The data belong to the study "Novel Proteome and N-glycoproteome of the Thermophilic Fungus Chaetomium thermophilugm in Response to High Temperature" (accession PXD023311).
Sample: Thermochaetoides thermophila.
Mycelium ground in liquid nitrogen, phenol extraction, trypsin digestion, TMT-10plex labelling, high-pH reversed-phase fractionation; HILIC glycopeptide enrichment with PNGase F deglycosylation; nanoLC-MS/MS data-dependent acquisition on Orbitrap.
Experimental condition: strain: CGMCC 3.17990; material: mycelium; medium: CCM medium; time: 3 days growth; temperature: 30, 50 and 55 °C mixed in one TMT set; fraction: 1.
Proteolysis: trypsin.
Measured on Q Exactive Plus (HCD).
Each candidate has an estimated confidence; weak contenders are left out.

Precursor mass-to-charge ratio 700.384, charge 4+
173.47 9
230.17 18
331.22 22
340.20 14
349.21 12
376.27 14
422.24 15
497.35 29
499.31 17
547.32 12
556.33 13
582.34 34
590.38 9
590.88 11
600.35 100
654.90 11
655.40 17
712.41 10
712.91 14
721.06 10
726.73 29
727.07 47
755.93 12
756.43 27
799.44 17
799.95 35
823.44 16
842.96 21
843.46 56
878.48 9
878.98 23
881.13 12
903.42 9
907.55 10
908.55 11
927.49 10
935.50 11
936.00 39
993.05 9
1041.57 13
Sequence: no reliable match
Measured neutral mass: 2797.507 Da